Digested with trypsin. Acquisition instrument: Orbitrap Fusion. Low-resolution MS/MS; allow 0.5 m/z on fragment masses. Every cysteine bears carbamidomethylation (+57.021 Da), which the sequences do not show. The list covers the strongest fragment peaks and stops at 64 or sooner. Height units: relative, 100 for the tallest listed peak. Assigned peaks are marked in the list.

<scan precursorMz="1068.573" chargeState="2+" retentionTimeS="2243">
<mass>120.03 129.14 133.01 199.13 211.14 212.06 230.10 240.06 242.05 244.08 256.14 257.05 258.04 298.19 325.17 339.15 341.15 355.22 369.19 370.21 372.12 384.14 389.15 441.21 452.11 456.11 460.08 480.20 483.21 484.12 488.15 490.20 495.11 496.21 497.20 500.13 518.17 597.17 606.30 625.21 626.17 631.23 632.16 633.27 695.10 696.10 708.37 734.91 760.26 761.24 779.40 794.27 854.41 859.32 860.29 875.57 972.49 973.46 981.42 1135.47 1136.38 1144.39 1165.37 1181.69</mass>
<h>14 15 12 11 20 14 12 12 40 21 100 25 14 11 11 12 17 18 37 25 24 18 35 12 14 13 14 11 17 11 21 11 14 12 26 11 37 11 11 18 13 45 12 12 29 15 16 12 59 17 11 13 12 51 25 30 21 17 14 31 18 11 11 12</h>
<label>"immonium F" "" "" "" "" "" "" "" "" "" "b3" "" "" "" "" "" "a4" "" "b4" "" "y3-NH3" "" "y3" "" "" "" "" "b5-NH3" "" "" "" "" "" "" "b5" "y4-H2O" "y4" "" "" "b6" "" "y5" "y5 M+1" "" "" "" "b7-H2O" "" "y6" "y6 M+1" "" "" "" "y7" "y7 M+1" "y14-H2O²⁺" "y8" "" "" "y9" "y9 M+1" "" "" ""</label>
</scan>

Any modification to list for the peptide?
No reportable modification.

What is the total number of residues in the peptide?
Length: 18 residues.

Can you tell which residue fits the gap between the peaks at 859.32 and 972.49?
Spacing 113.17 -> leucine or isoleucine (L/I), residue mass 113.08.

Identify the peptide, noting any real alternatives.
AAILQQTFQYIVELENQK (0.99)

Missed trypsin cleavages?
No, none.

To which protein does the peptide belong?
Activator protein 4 (crp, Q9V406, Drosophila melanogaster), residues 134 to 151.

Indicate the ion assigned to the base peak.
m/z: 256.14 | Ion: b3 | Description: the first 3 residues (AAI), charge 1+